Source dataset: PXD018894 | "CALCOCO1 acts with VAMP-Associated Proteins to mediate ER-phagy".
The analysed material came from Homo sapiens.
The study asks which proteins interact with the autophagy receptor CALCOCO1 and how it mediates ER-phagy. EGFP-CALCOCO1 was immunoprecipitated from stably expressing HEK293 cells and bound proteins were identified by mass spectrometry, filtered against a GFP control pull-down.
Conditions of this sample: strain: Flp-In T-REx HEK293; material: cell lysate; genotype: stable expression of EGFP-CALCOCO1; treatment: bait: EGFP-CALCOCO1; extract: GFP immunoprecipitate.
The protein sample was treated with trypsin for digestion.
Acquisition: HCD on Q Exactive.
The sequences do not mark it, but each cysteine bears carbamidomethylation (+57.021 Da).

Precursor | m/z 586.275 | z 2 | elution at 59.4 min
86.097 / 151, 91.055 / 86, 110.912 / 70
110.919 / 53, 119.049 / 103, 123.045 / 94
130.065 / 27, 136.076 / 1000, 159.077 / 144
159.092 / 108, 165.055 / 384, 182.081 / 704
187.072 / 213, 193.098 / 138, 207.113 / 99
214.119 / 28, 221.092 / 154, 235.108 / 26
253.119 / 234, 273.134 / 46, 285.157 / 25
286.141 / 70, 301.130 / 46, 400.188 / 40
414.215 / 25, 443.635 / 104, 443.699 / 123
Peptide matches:
#1 DAVNWLGYAY [confident]
Modified residues: none
Share of listed intensity explained: 73%
Backbone bonds with an ion: 5 of 9
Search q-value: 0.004
Taxon: Homo sapiens
Precursor neutral mass: 1170.535 Da
Order taken from the database: D1-A2, W5-Y8
Annotation:
86.097 / 151 [immonium L/I], 91.055 / 86 [unknown], 110.912 / 70 [unknown]
110.919 / 53 [unknown], 119.049 / 103 [unknown], 123.045 / 94 [unknown]
130.065 / 27 [unknown], 136.076 / 1000 [immonium Y], 159.077 / 144 [a2]
159.092 / 108 [immonium W], 165.055 / 384 [unknown], 182.081 / 704 [y1]
187.072 / 213 [b2], 193.098 / 138 [internal GY-CO], 207.113 / 99 [unknown]
214.119 / 28 [internal VN], 221.092 / 154 [internal GY], 235.108 / 26 [y2-H2O]
253.119 / 234 [y2], 273.134 / 46 [internal NW-CO], 285.157 / 25 [internal AVN]
286.141 / 70 [b3], 301.130 / 46 [internal NW], 400.188 / 40 [b4]
414.215 / 25 [internal NWL], 443.635 / 104 [unknown], 443.699 / 123 [unknown]